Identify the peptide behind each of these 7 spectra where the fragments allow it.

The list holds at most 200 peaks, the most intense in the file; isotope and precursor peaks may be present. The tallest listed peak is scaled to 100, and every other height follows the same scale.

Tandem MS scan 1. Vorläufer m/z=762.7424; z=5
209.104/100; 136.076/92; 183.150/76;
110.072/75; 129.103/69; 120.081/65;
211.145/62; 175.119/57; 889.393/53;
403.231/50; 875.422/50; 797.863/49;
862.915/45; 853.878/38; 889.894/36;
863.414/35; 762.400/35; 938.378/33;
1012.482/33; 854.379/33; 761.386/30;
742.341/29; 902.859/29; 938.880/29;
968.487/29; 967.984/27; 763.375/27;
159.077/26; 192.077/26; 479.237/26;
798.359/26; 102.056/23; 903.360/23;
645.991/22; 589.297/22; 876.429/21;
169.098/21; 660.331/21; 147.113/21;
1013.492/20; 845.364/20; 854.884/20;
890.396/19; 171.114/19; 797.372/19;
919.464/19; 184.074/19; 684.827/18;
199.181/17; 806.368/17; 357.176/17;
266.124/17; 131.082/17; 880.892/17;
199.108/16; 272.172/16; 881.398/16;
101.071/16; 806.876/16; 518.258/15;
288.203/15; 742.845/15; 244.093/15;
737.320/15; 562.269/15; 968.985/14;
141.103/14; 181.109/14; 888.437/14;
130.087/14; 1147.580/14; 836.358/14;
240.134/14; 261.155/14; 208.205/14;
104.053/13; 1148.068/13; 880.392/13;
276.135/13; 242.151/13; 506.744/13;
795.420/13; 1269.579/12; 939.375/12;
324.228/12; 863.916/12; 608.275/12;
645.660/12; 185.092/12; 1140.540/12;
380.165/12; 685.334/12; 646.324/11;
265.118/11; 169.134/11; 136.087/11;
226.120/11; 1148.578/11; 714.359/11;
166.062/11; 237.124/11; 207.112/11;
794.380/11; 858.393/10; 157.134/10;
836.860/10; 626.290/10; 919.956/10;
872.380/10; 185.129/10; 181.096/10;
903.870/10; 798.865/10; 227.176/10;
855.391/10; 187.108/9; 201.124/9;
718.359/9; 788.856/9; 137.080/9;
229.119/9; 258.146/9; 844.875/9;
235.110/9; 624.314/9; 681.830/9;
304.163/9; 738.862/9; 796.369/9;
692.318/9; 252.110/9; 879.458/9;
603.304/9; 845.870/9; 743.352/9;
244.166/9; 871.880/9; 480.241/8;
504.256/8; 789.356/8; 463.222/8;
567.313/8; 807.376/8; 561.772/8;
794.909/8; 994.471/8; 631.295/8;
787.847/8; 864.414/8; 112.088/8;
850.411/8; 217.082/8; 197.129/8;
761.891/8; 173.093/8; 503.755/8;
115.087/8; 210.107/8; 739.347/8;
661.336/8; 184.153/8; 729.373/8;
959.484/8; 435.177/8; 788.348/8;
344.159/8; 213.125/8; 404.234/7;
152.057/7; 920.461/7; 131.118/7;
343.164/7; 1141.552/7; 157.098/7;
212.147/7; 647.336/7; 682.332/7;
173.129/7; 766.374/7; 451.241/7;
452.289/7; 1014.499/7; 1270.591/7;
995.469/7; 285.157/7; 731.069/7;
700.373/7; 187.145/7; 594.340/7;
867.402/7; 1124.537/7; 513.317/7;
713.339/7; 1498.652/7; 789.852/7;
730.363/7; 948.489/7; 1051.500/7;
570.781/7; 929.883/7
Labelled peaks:
175.12: y1 +R
304.16: y2 +E
403.23: y3 +V
518.26: y4 +D
589.30: y5 +A
660.33: y6 +A
875.42: y8 +NT
1012.48: y9 +H
506.74: y9++
1140.54: y10 +Q
570.78: y10++
1269.58: y11 +E
684.83: y12++ +V
742.34: y13++ +D
806.37: y14++ +Q
862.92: y15++ +L
919.46: y16++ +L
967.98: y17++ +P
645.66: y17+++
209.10: b2 +AH
266.12: b3 +G
380.17: b4 +N
479.24: b5 +V
608.28: b6 +E
737.32: b7 +E
850.41: b8 +I
503.76: b9++ +R
902.86: b16++
938.38: b17++ +A
858.39: y8-NH3
994.47: y9-H2O
561.77: y10-H2O++
626.29: y11-H2O++
797.37: y14-H2O++
797.86: y14-NH3++
624.31: b12-H3PO4++
681.83: b13-H3PO4++
796.37: b15-H3PO4++
853.88: b16-H3PO4++
889.39: b17-H3PO4++
181.11: a2
451.24: a5
141.10: AP-CO internal
169.10: AP internal
173.09: TA internal
183.15: PL-CO internal
199.18: LL-CO internal
201.12: VE-CO internal
211.15: PL internal
217.08: TD internal
227.18: LL internal
229.12: VE internal
242.15: LQ internal
244.09: QD internal
252.11: HN internal
324.23: PLL internal
343.16: NVE internal
357.18: LQD internal
452.29: PLLQ internal
567.31: PLLQD internal
101.07: immonium Q
102.06: immonium E
110.07: immonium H
112.09: immonium R-NH3
184.15: PL-CO internal M+1
210.11: b2 M+1
212.15: PL internal M+1
404.23: y3 M+1
480.24: b5 M+1
504.26: b9++ M+1
645.99: y17+++ M+1
646.32: y17+++ M+2
661.34: y6 M+1
682.33: b13-H3PO4++ M+1
685.33: y12++ M+1
742.85: y13++ M+1
743.35: y13++ M+2
798.36: y14-NH3++ M+1
798.87: y14-NH3++ M+2
806.88: y14++ M+1
807.38: y14++ M+2
854.38: b16-H3PO4++ M+1
854.88: b16-H3PO4++ M+2
855.39: b16-H3PO4++ M+3
863.41: y15++ M+1
863.92: y15++ M+2
864.41: y15++ M+3
876.43: y8 M+1
889.89: b17-H3PO4++ M+1
890.40: b17-H3PO4++ M+2
903.36: b16++ M+1
938.88: b17++ M+1
939.38: b17++ M+2
968.49: y17++ M+1
968.99: y17++ M+2
995.47: y9-H2O M+1
1013.49: y9 M+1
1014.50: y9 M+2
1141.55: y10 M+1
1270.59: y11 M+1
Leading candidate: AHGNVEEIRAS[Phospho]TDNDDAPLLQDVEQHNTAADVER
Conf.: 70%
Alternative assignments: AHGNVEEIRAST[Phospho]DNDDAPLLQDVEQHNTAADVER, 25%
The site of the modification is ambiguous.

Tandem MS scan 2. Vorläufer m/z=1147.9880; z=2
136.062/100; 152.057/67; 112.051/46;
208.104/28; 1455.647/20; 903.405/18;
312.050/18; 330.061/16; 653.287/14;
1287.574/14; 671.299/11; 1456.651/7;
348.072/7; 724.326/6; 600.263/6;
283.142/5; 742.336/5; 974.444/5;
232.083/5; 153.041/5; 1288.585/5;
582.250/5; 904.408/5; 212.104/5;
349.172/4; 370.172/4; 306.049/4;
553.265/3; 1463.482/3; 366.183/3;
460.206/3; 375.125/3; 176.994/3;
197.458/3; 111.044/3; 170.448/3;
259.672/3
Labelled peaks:
349.17: y3 +SDK
903.41: y8
974.44: y9 +A
1287.57: y12 +PSE
460.21: y4-H2O
212.10: b3-H3PO4
283.14: b4-H3PO4
370.17: b5-H3PO4
600.26: b7-H3PO4
671.30: b8-H3PO4
742.34: b9-H3PO4
553.27: PAPSEA internal
904.41: y8 M+1
1288.59: y12 M+1
Leading candidate: AAS[Phospho]ASETAAPAPSEAPAEQESDK
Conf.: 40%
Alternative assignments: AASASET[Phospho]AAPAPSEAPAEQESDK, 30%; AASAS[Phospho]ETAAPAPSEAPAEQESDK, 20%
The site of the modification is ambiguous.

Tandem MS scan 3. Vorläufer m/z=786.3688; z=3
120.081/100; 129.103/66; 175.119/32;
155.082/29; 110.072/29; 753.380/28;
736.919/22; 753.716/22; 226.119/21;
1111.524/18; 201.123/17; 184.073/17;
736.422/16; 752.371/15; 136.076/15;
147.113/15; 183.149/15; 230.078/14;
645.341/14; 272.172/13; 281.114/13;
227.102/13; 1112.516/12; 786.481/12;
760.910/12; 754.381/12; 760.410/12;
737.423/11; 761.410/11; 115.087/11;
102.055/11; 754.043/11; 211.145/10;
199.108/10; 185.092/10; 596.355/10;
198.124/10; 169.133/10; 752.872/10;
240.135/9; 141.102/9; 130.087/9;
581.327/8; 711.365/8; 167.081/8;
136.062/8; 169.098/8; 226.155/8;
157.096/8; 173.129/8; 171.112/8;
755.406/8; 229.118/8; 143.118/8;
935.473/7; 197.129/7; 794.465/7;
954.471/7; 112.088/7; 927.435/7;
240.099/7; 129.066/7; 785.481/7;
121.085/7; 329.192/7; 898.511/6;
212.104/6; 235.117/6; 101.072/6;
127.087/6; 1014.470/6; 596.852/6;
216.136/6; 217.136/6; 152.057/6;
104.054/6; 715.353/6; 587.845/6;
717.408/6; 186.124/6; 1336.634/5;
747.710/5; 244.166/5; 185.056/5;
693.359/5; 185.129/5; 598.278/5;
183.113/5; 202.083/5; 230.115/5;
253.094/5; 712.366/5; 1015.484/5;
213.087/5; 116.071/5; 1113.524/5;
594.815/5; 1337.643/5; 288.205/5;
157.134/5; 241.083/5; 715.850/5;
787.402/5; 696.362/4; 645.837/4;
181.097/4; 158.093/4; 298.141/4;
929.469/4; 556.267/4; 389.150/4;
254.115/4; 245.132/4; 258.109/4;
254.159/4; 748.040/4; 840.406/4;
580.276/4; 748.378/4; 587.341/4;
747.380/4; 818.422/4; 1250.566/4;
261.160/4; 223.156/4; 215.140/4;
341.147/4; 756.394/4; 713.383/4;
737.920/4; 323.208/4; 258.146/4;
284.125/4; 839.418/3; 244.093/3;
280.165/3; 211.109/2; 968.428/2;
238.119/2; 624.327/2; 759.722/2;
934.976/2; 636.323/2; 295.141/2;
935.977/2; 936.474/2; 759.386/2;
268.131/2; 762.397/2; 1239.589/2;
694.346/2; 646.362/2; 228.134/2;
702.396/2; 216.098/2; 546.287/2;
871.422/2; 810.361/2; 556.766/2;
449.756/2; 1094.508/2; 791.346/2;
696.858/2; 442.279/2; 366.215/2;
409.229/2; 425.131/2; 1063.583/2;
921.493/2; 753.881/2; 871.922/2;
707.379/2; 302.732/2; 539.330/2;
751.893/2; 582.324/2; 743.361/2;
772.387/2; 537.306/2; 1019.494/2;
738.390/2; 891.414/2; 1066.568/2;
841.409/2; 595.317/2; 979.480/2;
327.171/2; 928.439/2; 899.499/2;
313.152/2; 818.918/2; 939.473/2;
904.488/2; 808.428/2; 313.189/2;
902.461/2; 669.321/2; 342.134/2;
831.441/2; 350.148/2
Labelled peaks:
175.12: y1 +R
272.17: y2 +P
409.23: y3 +H
546.29: y4 +H
898.51: y8
449.76: y8++
751.89: y13++
244.09: b2 +DQ
968.43: b8
158.09: y1-NH3
254.16: y2-H2O
713.38: y6-NH3
646.36: y12-H3PO4++
743.36: y13-NH3++
216.10: a2
101.07: immonium Q
104.05: immonium M
110.07: immonium H
112.09: immonium R-NH3
Leading candidate: DQQSQHMIPQS[Phospho]VPAALHHPR
Conf.: 50%
Alternative assignments: DQQS[Phospho]QHMIPQSVPAALHHPR, 10%; another sequence or form, 40%
The site of the modification is ambiguous.

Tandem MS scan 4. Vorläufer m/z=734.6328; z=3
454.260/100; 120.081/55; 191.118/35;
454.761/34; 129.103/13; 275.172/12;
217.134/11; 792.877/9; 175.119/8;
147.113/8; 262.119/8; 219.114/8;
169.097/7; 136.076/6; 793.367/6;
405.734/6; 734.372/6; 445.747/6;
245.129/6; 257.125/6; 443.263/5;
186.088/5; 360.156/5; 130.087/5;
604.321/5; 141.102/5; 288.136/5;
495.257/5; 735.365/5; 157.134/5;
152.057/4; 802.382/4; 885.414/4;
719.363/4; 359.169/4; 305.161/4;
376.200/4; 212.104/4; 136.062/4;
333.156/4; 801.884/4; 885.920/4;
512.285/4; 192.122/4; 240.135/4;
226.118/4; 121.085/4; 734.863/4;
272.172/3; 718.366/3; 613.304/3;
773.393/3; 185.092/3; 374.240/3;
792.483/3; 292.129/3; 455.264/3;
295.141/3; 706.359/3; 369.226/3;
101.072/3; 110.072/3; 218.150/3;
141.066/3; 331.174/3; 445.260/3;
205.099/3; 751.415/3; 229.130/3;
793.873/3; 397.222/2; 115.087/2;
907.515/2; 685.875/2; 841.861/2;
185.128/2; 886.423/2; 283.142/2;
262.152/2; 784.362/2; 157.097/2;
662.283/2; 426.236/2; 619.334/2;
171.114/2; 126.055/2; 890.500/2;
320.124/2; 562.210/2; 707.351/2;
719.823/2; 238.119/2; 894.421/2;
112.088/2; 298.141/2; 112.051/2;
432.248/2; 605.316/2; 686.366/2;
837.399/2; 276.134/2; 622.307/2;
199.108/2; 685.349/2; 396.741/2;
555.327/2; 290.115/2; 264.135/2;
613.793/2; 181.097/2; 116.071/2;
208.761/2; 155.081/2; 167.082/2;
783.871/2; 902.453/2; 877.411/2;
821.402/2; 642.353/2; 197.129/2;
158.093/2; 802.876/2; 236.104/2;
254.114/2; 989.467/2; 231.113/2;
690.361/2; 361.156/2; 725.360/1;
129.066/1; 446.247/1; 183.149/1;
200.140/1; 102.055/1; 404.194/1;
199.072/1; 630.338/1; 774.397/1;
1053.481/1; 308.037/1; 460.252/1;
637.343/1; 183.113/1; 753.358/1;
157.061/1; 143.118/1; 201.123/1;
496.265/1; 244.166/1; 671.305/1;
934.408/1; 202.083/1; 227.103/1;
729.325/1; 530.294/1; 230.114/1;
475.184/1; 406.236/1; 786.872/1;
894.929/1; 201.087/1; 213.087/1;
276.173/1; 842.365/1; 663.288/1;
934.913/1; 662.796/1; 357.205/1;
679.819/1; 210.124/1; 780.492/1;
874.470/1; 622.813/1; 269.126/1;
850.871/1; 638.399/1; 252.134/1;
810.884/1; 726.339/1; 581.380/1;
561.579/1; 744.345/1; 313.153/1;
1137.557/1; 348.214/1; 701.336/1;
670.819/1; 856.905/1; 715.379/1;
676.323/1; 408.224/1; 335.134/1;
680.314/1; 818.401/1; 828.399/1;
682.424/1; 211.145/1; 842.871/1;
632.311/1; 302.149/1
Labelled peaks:
147.11: y1 +K
218.15: y2 +A
275.17: y3 +G
374.24: y4 +V
219.11: b2 +AF
276.13: b3 +G
333.16: b4 +G
404.19: b5 +A
129.10: y1-H2O
130.09: y1-NH3
200.14: y2-H2O
201.12: y2-NH3
443.26: y5-H3PO4
262.12: y5-H2O++
850.87: y16-H3PO4++
191.12: a2
305.16: a4
376.20: a5
186.09: GGA internal
226.12: GAP internal
283.14: GGAP internal
320.12: FDG internal
359.17: SDR internal
360.16: PFD internal
101.07: immonium Q
112.09: immonium R-NH3
120.08: immonium F
121.09: immonium F M+1
192.12: a2 M+1
276.17: y3 M+1
361.16: PFD internal M+1
Leading candidate: AFGGAPFDGSDRSQTS[Phospho]S[Phospho]VGAK
Conf.: 25%
Alternative assignments: AFGGAPFDGSDRSQT[Phospho]SS[Phospho]VGAK, 20%; AFGGAPFDGSDRS[Phospho]QTSS[Phospho]VGAK, 15%; AFGGAPFDGS[Phospho]DRSQTSS[Phospho]VGAK, 5%; another sequence or form, 35%
The site of the modification is ambiguous.

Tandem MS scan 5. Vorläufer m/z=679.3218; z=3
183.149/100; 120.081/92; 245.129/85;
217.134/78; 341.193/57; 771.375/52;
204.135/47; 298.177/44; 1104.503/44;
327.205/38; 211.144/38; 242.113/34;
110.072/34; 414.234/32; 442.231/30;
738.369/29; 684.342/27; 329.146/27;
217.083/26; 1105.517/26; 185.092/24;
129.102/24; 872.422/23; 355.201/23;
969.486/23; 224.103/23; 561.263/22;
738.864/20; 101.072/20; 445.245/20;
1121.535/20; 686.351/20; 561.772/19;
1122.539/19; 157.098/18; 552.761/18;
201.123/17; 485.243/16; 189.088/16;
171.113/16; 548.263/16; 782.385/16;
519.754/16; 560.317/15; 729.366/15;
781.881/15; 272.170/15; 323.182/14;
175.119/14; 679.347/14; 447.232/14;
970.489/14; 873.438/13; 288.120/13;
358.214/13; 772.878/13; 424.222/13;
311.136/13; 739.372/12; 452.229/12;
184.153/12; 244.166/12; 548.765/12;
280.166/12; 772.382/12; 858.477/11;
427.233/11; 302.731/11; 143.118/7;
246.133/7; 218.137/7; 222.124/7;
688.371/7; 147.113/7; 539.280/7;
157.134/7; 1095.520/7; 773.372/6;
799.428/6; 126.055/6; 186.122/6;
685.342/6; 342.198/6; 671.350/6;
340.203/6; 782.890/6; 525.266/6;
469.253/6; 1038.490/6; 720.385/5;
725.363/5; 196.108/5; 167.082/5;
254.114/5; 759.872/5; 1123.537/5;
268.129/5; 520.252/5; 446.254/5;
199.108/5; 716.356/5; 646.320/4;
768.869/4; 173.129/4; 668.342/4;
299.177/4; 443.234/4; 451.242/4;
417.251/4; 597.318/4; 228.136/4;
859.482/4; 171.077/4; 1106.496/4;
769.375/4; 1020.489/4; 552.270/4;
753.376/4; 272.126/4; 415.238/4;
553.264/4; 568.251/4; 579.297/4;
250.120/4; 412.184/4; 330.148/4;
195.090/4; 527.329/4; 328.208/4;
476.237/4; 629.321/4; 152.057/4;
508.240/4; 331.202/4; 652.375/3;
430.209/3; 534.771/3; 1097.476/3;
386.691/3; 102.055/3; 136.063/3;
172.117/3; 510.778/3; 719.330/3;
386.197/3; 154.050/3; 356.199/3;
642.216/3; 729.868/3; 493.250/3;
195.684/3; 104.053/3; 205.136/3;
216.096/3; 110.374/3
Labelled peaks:
147.11: y1 +K
204.14: y2 +G
341.19: y3 +H
469.25: y4 +Q
597.32: y5 +Q
684.34: y6 +S
771.38: y7 +S
386.20: y7++
872.42: y8 +T
969.49: y9 +P
485.24: y9++
245.13: b2 +FP
358.21: b3 +I
445.25: b4 +S
686.35: b7 +PSG
799.43: b8 +I
129.10: y1-H2O
186.12: y2-H2O
323.18: y3-H2O
451.24: y4-H2O
452.23: y4-NH3
476.24: y9-H2O++
1038.49: y10-H3PO4
519.75: y10-H3PO4++
340.20: b3-H2O
427.23: b4-H2O
668.34: b7-H2O
217.13: a2
417.25: a4
224.10: PSG-H2O internal
242.11: PSG internal
254.11: SPS-H2O internal
272.13: SPS internal
280.17: PIS-H2O internal
298.18: PIS internal
329.15: SPSG internal
355.20: PSGI internal
539.28: PISPSG internal
101.07: immonium Q
110.07: immonium H
120.08: immonium F
205.14: y2 M+1
218.14: a2 M+1
246.13: b2 M+1
299.18: PIS internal M+1
330.15: SPSG internal M+1
342.20: y3 M+1
520.25: y10-H3PO4++ M+1
685.34: y6 M+1
772.38: y7 M+1
970.49: y9 M+1
Leading candidate: FPISPSGITS[Phospho]PTSSQQHGK
Conf.: 98%
Intensity explained: 47%

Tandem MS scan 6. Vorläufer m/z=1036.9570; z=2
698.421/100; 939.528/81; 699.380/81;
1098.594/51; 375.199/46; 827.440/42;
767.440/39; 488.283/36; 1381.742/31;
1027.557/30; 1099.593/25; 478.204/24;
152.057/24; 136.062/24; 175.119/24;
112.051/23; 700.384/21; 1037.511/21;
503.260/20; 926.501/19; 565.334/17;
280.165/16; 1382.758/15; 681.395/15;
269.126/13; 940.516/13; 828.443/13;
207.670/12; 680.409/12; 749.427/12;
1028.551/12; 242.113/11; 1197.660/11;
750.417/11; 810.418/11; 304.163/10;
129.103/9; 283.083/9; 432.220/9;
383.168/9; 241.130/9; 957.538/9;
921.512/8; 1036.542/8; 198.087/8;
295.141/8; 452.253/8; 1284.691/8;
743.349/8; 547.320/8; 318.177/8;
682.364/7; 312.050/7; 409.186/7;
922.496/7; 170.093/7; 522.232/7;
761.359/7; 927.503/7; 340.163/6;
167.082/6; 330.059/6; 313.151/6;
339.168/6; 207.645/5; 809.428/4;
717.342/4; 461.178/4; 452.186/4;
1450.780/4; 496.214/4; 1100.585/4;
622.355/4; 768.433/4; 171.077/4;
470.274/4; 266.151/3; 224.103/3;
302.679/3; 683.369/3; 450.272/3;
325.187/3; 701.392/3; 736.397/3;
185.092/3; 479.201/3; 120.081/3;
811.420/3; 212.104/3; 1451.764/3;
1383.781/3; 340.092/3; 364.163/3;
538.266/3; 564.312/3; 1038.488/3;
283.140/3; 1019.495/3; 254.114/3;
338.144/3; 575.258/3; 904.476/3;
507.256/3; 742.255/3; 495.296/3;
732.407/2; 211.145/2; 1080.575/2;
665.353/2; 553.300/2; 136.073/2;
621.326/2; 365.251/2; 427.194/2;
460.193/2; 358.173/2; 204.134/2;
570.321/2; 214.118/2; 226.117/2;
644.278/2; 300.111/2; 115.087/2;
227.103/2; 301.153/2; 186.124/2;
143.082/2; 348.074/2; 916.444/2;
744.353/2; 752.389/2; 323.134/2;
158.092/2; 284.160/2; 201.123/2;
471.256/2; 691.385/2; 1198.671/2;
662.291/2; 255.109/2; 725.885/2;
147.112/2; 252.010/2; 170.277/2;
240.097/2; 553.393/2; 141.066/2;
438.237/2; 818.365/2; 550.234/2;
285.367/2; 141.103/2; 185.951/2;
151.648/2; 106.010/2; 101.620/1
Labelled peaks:
175.12: y1 +R
304.16: y2 +E
432.22: y3 +Q
503.26: y4 +A
699.38: y6 +PV
827.44: y7 +Q
926.50: y8 +V
1027.56: y9 +T
1098.59: y10 +A
1197.66: y11 +V
1284.69: y12 +S
1381.74: y13 +P
691.39: y13++
340.09: b3 +T[Phospho]SA
158.09: y1-NH3
809.43: y7-H2O
810.42: y7-NH3
1080.58: y10-H2O
1450.78: y14-H3PO4
725.89: y14-H3PO4++
171.08: b2-H3PO4
242.11: b3-H3PO4
313.15: b4-H3PO4
427.19: b5-H3PO4
266.15: PSV-H2O internal
284.16: PSV internal
325.19: VQP internal
700.38: y6 M+1
701.39: y6 M+2
811.42: y7-NH3 M+1
828.44: y7 M+1
927.50: y8 M+1
1099.59: y10 M+1
1198.67: y11 M+1
Leading candidate: T[Phospho]SAANS[Phospho]PSVATVQPVAQER
Conf.: 60%
Alternative assignments: TS[Phospho]AANS[Phospho]PSVATVQPVAQER, 40%
The site of the modification is ambiguous.

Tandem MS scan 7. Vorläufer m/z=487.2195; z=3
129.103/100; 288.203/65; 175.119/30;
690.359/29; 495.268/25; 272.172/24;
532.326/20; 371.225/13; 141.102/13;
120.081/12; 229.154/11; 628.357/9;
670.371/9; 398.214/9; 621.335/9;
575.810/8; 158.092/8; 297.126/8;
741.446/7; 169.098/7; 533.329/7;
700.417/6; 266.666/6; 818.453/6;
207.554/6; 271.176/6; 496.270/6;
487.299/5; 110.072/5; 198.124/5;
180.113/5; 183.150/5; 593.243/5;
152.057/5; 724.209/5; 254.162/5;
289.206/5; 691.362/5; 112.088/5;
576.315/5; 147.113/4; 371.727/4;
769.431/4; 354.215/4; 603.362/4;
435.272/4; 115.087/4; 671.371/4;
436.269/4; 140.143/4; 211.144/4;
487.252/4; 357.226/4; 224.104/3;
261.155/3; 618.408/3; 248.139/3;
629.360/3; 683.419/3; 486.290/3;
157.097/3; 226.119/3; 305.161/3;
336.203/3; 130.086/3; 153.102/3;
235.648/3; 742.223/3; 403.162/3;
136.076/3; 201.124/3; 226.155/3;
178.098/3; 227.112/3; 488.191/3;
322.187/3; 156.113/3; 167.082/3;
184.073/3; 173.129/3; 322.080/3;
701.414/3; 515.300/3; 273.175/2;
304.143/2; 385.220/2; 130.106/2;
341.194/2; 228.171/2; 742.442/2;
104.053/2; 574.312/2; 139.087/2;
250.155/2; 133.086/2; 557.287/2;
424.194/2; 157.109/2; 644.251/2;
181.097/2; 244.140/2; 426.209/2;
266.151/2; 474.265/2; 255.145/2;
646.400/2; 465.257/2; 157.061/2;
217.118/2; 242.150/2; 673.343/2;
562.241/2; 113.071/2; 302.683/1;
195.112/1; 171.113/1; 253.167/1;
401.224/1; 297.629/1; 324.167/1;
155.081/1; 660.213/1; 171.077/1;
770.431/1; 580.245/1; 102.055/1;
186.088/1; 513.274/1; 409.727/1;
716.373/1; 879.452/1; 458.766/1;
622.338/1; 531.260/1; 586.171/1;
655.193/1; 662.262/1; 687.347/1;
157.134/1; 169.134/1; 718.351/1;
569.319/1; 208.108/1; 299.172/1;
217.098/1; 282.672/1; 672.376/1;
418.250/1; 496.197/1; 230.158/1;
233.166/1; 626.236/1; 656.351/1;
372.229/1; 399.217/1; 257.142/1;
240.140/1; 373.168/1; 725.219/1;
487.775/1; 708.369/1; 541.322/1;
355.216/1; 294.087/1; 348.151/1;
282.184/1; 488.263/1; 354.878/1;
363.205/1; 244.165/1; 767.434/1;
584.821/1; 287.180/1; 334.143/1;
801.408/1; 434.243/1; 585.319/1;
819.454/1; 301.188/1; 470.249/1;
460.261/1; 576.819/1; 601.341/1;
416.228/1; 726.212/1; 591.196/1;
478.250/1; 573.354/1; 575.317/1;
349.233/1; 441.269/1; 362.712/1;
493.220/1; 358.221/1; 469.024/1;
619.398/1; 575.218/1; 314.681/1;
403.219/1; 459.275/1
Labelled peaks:
175.12: y1 +R
322.19: y2 +F
435.27: y3 +L
532.33: y4 +P
266.67: y4++
603.36: y5 +A
700.42: y6 +P
304.14: b2 +RM[Oxidation]
593.24: b5 +SDS
297.13: b5++
157.11: y1-H2O
158.09: y1-NH3
305.16: y2-NH3
418.25: y3-NH3
515.30: y4-NH3
769.43: y7-H3PO4
385.22: y7-H3PO4++
373.17: b3-H2O
575.22: b5-H2O
662.26: b6-H3PO4
742.22: b6-H2O
104.05: immonium M
112.09: immonium R-NH3
120.08: immonium F
297.63: b5++ M+1
533.33: y4 M+1
701.41: y6 M+1
770.43: y7-H3PO4 M+1
Leading candidate: RM[Oxidation]SDSS[Phospho]PAPLFR
Conf.: 98%
Intensity explained: 18%
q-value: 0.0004

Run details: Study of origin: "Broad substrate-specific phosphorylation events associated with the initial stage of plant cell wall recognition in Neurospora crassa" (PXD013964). The sample was taken from Neurospora crassa. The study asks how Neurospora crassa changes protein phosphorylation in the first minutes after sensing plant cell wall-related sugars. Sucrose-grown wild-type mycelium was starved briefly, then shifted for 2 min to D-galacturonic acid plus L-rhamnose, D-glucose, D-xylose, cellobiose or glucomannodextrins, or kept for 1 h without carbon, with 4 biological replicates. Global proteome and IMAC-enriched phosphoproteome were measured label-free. Digestion protease: trypsin. The mass spectrometer used for acquisition was Q Exactive.